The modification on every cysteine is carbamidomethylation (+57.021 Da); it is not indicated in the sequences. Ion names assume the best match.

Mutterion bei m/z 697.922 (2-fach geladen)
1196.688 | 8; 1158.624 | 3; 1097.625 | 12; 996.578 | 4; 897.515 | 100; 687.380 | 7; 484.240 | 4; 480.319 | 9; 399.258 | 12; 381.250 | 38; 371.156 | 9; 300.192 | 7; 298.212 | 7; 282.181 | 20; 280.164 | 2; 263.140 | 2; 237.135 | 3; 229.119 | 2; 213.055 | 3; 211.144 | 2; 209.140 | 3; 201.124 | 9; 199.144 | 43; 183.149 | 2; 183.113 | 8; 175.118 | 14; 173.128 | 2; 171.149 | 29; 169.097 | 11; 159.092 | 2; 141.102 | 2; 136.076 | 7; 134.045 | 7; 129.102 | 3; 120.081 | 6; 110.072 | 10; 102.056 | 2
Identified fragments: 175.12 y1 +R | 687.38 y6 | 897.52 y8 +PL | 996.58 y9 +V | 1097.63 y10 +T | 1196.69 y11 +V | 199.14 b2 +VV | 298.21 b3 +V | 399.26 b4 +T | 381.25 b4-18 | 480.32 b5-18 | 171.15 a2 | 173.13 internal-VT-28 | 183.11 internal-VT-18 | 183.15 internal-PL-28 | 201.12 internal-VT | 211.14 internal-PL | 282.18 internal-VVT-18 | 300.19 internal-VVT
Best candidate: VVVTVPLGVLQDR
Estimated confidence: high, 99%
Mods: none
Share of listed intensity explained: 80%
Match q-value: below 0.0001
Residues whose order the peaks leave open: P6-L7, G8-D12

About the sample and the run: The sample was prepared from Microbacterium sp. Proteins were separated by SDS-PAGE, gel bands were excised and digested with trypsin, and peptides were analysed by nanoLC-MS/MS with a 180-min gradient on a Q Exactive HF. Sample details: strain: HG3. enzyme=trypsin. Spectrometer: Q Exactive HF.